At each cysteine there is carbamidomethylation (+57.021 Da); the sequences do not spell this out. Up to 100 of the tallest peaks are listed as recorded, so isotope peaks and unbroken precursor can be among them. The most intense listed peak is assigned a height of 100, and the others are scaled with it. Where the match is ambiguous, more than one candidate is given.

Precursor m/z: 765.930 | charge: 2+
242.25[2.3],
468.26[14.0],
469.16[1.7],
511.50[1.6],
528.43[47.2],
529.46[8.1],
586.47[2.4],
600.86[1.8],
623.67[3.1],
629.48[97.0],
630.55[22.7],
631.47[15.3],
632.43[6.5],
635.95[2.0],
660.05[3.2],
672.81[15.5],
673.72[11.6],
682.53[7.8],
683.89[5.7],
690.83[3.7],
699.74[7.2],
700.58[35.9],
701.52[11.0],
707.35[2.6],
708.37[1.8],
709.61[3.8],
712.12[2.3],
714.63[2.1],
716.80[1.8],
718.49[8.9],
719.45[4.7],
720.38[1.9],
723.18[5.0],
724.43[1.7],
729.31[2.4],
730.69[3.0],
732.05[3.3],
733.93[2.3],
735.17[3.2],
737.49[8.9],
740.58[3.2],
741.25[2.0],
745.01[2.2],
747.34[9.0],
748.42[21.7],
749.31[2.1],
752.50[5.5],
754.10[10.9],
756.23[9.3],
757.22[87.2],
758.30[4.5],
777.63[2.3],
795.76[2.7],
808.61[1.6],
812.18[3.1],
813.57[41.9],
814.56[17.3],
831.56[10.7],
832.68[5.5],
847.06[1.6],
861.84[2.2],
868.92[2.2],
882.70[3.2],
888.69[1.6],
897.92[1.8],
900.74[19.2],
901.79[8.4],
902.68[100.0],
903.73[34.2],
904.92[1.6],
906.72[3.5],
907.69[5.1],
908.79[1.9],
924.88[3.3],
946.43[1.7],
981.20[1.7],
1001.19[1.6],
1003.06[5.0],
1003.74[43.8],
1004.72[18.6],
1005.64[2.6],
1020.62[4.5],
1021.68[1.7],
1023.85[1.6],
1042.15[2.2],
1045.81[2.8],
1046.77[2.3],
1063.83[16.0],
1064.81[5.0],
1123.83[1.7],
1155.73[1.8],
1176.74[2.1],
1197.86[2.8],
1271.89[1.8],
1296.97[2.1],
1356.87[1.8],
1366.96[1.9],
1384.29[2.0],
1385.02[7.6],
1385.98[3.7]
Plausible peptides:
1. (ac)-AIQLYSLATPNGIK, probability 0.99
Formula: C70H115N17O21
Calculated mass: 1529.8453 Da
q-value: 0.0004
Interpreted peaks:
242.25: y(2)-H2O
468.26: b(4)
469.16: b(4) 13C
528.43: y(5)
529.46: y(5) 13C
629.48: y(6)
630.55: y(6) 13C
631.47: b(5)
632.43: b(5) 13C
682.53: y(7)-H2O
700.58: y(7)
709.61: y(13)²⁺
718.49: b(6)
719.45: b(6) 13C
757.22: precursor-H2O²⁺
813.57: y(8)
831.56: b(7)
832.68: b(7) 13C
882.70: y(9)-H2O
900.74: y(9)
901.79: y(9) 13C
902.68: b(8)
903.73: b(8) 13C
1003.74: b(9)
1004.72: b(9) 13C
1063.83: y(10)
1064.81: y(10) 13C
1176.74: y(11)

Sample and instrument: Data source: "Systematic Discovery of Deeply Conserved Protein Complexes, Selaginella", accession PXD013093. The origin of the sample is Selaginella moellendorffii. The sample: run type: fraction series; material: green tissue; extract: native protein extract, size exclusion chromatography; fraction: SEC fraction 33. Enzyme used for proteolysis: trypsin. The experiment used Orbitrap Fusion Lumos as its mass spectrometer. Fragment masses are of low resolution, good to about 0.5 m/z.